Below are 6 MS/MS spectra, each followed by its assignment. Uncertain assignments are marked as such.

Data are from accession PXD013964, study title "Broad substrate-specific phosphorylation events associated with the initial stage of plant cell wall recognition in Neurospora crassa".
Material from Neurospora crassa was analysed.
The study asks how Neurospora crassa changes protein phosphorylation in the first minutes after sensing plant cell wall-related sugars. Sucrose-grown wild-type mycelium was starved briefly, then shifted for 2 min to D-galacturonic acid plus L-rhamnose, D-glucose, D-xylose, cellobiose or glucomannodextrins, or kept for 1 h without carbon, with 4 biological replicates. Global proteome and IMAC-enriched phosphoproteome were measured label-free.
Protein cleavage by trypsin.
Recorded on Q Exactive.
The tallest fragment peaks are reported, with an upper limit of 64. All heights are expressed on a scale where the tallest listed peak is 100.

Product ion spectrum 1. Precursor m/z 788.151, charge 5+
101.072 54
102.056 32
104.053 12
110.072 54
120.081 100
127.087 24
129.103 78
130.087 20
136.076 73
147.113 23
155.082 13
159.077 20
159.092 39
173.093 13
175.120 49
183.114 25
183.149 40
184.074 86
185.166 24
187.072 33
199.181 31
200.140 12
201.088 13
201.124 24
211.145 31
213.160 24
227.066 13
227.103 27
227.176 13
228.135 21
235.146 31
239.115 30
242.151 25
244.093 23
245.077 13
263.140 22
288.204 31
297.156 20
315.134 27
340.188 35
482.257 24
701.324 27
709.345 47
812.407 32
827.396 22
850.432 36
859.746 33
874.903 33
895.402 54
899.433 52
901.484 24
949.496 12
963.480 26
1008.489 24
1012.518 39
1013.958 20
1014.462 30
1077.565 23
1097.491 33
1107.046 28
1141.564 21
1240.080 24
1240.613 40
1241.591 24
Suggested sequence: VGDEQTQDDAEDGPPELLFMHGGHTNHLADFSWNR isolated at M+1
Conf.: 0.50
Matched peaks:
m/z 101.072: imm Q
m/z 102.056: imm E
m/z 104.053: imm M
m/z 110.072: imm H
m/z 120.081: imm F
m/z 129.103: a2
m/z 159.092: imm W
m/z 175.120: y1
m/z 340.188: internal PEL
m/z 709.345: y5
m/z 874.903: y15(2+)
m/z 895.402: y7
m/z 1008.489: y8
m/z 1013.958: y17(2+)
m/z 1014.462: b28(3+)
m/z 1240.080: y21(2+)
m/z 1241.591: y10-18

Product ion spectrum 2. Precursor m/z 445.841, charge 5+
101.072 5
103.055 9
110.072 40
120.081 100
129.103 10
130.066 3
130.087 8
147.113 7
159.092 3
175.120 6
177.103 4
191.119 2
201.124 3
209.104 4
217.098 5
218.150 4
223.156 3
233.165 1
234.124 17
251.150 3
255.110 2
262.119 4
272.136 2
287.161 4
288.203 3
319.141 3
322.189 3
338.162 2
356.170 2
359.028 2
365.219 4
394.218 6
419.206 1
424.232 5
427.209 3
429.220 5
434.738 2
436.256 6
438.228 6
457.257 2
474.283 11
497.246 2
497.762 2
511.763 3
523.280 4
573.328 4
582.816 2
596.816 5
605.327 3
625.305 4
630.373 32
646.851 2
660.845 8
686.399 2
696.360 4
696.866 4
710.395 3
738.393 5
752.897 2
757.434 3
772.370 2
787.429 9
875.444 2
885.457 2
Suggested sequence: FDRPQQLHIGFQALHAFAK isolated at M+1
Conf.: 0.98
Elemental formula: C104H154N30O25; Order not shown by the fragments: F1-R3, P4-Q6, I9-G10, F11-Q12
Matched peaks:
m/z 101.072: imm Q
m/z 110.072: imm H
m/z 120.081: imm F
m/z 129.103: y1-18
m/z 130.087: y1-17
m/z 147.113: y1
m/z 201.124: y2-17
m/z 209.104: internal HA
m/z 218.150: y2
m/z 223.156: internal LH-28
m/z 251.150: internal LH
m/z 272.136: internal DR
m/z 287.161: y5(2+)
m/z 322.189: internal ALH
m/z 356.170: internal HAF
m/z 365.219: y3
m/z 419.206: b3
m/z 427.209: internal HAFA
m/z 434.738: y8-17(2+)
m/z 436.256: y4
m/z 497.246: internal DRPQ
m/z 511.763: b8(2+)
m/z 596.816: b10(2+)
m/z 686.399: y6
m/z 757.434: y7
m/z 772.370: b6
m/z 885.457: b7

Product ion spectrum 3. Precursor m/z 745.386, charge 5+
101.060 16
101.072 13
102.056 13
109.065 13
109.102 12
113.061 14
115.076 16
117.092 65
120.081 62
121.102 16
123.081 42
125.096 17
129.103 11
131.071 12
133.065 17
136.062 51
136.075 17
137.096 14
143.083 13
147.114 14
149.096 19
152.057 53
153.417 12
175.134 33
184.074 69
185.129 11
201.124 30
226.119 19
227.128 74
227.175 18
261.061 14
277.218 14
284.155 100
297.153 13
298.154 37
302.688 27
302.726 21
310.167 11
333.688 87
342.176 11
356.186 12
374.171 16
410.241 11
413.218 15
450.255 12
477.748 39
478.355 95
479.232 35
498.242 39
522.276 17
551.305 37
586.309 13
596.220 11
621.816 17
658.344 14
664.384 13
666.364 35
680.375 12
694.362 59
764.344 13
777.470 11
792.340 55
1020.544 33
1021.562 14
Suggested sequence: RSAGGS[Phospho]PVPTSTSIAAATAAAGAAALAAATVNELLTTTTK isolated at M+1
Conf.: 0.50
Could also be: RS[Phospho]AGGSPVPTSTSIAAATAAAGAAALAAATVNELLTTTTK isolated at M+1 [0.05]
The peaks do not settle the modification site.
Matched peaks for the first candidate:
m/z 102.056: imm E
m/z 129.103: y1-18
m/z 147.114: y1
m/z 298.154: b3-17
m/z 450.255: y4
m/z 498.242: b6-98
m/z 551.305: y5
m/z 596.220: b6
m/z 664.384: y6
m/z 694.362: b8-98
m/z 764.344: a8
m/z 777.470: y7
m/z 792.340: b8
m/z 1020.544: y9

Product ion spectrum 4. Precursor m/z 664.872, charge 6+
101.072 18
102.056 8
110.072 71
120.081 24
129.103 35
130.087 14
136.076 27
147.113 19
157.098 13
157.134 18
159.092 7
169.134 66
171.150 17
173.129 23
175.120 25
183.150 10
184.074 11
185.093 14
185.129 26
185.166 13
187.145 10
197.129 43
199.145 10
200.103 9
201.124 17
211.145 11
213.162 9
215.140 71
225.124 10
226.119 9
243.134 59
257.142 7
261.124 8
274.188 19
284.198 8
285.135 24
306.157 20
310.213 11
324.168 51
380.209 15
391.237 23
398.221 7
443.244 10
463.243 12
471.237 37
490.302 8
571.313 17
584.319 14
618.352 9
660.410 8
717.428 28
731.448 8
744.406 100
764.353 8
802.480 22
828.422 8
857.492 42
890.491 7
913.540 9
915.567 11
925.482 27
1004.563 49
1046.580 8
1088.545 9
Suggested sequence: ELLPVLAAQPGHYTTIHIHGKPYLVTEGDTVKLPFK isolated at M+1
Conf.: 0.60
Matched peaks:
m/z 101.072: imm Q
m/z 102.056: a1
m/z 110.072: imm H
m/z 120.081: imm F
m/z 129.103: y1-18
m/z 130.087: y1-17
m/z 136.076: imm Y
m/z 147.113: y1
m/z 215.140: a2
m/z 225.124: b2-18
m/z 243.134: b2
m/z 284.198: internal VLA
m/z 310.213: internal LPV
m/z 391.237: y3
m/z 1004.563: y9
m/z 1046.580: b19(2+)

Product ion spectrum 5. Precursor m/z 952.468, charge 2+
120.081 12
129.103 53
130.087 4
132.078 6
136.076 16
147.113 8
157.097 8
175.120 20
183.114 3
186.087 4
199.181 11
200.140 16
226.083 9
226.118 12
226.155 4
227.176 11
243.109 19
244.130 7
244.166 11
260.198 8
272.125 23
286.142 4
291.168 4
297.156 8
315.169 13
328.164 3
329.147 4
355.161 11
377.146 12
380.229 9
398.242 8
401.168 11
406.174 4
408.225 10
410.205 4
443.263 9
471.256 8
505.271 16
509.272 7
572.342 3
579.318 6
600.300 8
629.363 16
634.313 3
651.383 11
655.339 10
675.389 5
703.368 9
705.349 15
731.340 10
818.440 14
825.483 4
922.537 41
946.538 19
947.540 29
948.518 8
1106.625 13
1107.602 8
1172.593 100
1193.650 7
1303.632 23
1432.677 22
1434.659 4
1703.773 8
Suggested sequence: AKDGVEMPQELAEATSAR isolated at M+1
Conf.: 0.99
Elemental formula: C78H131N23O30S; Order not shown by the fragments: A1-K2, G4-V5, P8-E10, A14-A17
Matched peaks:
m/z 175.120: y1
m/z 183.114: b2-17
m/z 200.140: b2
m/z 272.125: internal DGV
m/z 286.142: internal GVE
m/z 297.156: b3-18
m/z 315.169: b3
m/z 355.161: b4-17
m/z 401.168: internal DGVE
m/z 443.263: a5
m/z 471.256: b5
m/z 505.271: y5
m/z 600.300: b6
m/z 634.313: y6
m/z 705.349: y7
m/z 731.340: b7
m/z 818.440: y8
m/z 1172.593: y11
m/z 1303.632: y12
m/z 1432.677: y13
m/z 1703.773: y16

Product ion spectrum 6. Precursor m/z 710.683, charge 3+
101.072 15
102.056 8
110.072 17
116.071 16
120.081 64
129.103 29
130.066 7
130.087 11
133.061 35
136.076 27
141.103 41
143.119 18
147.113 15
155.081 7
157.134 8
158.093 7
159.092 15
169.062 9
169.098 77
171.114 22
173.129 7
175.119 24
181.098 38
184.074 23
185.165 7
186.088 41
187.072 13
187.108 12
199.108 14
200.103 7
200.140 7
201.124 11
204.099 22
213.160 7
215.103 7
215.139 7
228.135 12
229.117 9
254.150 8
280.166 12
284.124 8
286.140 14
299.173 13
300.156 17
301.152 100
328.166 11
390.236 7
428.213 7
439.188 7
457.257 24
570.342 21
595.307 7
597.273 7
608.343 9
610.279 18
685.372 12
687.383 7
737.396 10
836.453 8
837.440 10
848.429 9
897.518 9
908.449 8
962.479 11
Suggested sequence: ANLESWAQANAVEFPTVPAN isolated at M+1
Conf.: 0.75
Matched peaks:
m/z 101.072: imm Q
m/z 102.056: imm E
m/z 120.081: imm F
m/z 133.061: y1
m/z 158.093: a2
m/z 159.092: imm W
m/z 169.062: b2-17
m/z 186.088: b2
m/z 187.072: y2-17
m/z 204.099: y2
m/z 284.124: y3-17
m/z 299.173: b3
m/z 300.156: internal AVE
m/z 301.152: y3
m/z 428.213: b4